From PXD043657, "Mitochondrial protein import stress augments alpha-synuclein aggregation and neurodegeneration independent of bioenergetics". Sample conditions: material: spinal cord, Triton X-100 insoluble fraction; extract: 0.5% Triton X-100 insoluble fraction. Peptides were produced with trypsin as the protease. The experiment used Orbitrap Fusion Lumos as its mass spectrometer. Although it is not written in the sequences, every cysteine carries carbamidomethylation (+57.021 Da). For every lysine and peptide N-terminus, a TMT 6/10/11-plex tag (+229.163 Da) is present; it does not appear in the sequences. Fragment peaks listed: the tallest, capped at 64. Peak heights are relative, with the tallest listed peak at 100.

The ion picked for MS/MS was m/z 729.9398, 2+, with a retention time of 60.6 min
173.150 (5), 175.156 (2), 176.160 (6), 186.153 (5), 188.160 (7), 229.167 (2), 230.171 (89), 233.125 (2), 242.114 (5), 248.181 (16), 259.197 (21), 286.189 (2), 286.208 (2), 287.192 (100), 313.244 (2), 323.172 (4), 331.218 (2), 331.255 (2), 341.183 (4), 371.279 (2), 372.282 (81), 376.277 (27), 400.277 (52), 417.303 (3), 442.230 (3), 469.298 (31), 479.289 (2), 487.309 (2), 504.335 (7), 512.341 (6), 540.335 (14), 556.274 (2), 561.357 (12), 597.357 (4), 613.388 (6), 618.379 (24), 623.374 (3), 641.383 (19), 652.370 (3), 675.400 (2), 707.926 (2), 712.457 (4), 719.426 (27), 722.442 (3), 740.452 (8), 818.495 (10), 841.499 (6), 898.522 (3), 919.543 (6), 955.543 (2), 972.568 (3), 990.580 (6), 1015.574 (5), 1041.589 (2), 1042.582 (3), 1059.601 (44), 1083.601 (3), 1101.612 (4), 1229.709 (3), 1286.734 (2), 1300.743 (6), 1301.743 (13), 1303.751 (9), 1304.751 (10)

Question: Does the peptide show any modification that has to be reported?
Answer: Yes, this peptide has dehydration on S3.

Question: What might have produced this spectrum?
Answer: GLS(-h2o)ATVTGGQK (fairly high)

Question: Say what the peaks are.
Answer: 230.17 [whole tag]; 242.11 [internal S(-h2o)AT]; 259.20 [a(1)]; 287.19 [b(1)]; 341.18 [internal S(-h2o)ATV]; 372.28 [a(2)]; 376.28 [y(1)]; 400.28 [b(2)]; 469.30 [b(3)]; 487.31 [y(2)-NH3]; 504.34 [y(2)]; 512.34 [a(4)]; 540.34 [b(4)]; 561.36 [y(3)]; 613.39 [a(5)]; 618.38 [y(4)]; 623.37 [b(5)-H2O]; 641.38 [b(5)]; 712.46 [a(6)]; 719.43 [y(5)]; 722.44 [b(6)-H2O]; 740.45 [b(6)]; 818.50 [y(6)]; 841.50 [b(7)]; 898.52 [b(8)]; 919.54 [y(7)]; 955.54 [b(9)]; 972.57 [y(8)-H2O]; 990.58 [y(8)]; 1041.59 [y(9)-H2O]; 1042.58 [y(9)-NH3]; 1059.60 [y(9)]; 1083.60 [b(10)]